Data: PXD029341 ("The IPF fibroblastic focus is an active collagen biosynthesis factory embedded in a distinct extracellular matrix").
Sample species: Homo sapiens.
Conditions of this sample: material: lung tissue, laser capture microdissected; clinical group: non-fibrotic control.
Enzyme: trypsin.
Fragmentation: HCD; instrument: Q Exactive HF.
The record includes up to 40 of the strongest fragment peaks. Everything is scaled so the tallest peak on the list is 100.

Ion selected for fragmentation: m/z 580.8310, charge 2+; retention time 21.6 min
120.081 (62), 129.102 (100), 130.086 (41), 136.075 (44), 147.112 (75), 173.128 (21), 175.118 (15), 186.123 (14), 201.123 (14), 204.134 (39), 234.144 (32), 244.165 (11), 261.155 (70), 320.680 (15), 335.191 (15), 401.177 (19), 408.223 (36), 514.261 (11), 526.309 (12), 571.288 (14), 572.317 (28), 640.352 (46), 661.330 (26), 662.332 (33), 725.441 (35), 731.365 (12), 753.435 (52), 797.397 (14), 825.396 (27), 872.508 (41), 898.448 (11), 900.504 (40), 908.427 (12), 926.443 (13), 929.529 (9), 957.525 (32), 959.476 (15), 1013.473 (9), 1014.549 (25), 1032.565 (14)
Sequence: RLQQNLFGGK (99%)
Modified residues: none; Theoretical neutral mass: 1159.6462 Da; Explained intensity: 67%; Protein match: Thyroglobulin (TG, P01266); Residues: 466-475; Taxon: Homo sapiens; Measured neutral mass: 1159.647 Da; Stretches of unproven order: R1-Q4
Marked peaks:
120.081 62 Imm-F
129.102 100 y1-H2O
130.086 41 y1-NH3
136.075 44 none
147.112 75 y1
173.128 21 none
175.118 15 none
186.123 14 y2-H2O
201.123 14 none
204.134 39 y2
234.144 32 none
244.165 11 none
261.155 70 y3
320.680 15 b5++
335.191 15 none
401.177 19 none
408.223 36 y4
514.261 11 none
526.309 12 b4
571.288 14 none
572.317 28 precursor-NH3++
640.352 46 b5
661.330 26 none
662.332 33 none
725.441 35 a6
731.365 12 none
753.435 52 b6
797.397 14 none
825.396 27 none
872.508 41 a7
898.448 11 none
900.504 40 b7
908.427 12 none
926.443 13 none
929.529 9 a8
957.525 32 b8
959.476 15 none
1013.473 9 none
1014.549 25 b9
1032.565 14 none